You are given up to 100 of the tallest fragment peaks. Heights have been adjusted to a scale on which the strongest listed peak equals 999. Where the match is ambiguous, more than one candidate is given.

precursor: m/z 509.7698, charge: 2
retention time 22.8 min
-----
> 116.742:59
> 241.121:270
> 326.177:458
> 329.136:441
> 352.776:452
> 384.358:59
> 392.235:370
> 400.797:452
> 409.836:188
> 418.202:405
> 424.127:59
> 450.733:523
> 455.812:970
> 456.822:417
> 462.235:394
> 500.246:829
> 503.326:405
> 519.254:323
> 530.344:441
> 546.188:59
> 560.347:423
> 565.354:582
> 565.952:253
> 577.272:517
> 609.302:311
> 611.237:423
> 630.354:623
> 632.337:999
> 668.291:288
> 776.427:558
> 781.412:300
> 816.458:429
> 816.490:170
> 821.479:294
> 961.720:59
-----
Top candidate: AMAILTENR
Match probability: 0.98
Mods: none; Formula: C42H75N13O14S; Monoisotopic mass: 1017.5277 Da; Cleavages seen: 4 of 8; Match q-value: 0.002; From protein: ATP-dependent zinc metalloprotease FtsH (ftsH, B2UMY1); Location: 700-708; Protein's organism: Akkermansia muciniphila; Observed mass: 1017.525 Da; Order not shown by the fragments: A1-M2, A3-I4, E7-R9
Ions assigned:
* 418.202 = y3
* 519.254 = y4
* 632.337 = y5
* 816.458 = y7

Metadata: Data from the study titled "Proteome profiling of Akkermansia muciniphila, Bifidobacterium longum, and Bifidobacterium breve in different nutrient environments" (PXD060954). Taxon: Akkermansia muciniphila ATCC BAA-835. Sample conditions: strain: ATCC BAA-835; treatment: monoculture; medium: BHI base medium; material: cell pellet; time: 24 h. Cleavage enzyme: trypsin. Analysis was carried out on timsTOF Pro.